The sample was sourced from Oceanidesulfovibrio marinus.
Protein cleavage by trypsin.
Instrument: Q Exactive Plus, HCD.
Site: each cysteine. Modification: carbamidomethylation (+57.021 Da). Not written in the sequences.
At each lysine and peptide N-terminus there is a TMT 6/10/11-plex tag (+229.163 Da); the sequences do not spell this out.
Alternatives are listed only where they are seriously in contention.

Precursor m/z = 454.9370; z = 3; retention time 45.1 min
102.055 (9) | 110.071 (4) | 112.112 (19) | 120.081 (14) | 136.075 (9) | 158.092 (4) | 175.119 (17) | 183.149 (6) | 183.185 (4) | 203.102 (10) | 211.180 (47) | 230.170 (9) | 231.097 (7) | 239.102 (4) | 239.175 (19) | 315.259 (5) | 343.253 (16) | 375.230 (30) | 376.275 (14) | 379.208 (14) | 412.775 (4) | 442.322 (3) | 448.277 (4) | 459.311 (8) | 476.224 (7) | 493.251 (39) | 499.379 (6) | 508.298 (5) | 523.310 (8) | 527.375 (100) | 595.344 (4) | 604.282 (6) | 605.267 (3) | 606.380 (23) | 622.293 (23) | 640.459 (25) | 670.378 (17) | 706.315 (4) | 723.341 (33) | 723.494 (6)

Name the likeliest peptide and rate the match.
ILAITENGFR
Confidence: 99%

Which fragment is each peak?
imm. E = 102.055, imm. F = 120.081, y1-NH3 = 158.092, y1 = 175.119, internal TE-CO = 203.102, cleaved tag = 230.170, internal TE = 231.097, a1 = 315.259, b1 = 343.253, y3 = 379.208, y4-NH3 = 476.224, y4 = 493.251, a3 = 499.379, b3 = 527.375, y5-H2O = 604.282, y5-NH3 = 605.267, y5 = 622.293, b4 = 640.459, y6-NH3 = 706.315, y6 = 723.341, b5-H2O = 723.494

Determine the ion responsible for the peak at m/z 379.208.
The annotation at m/z 379.208 is y3, which stands for the last 3 residues (GFR), charge 1+.

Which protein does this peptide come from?
C4-dicarboxylate ABC transporter substrate-binding protein (DQK91_02430, A0A6P1ZLW4), residues 142 to 151.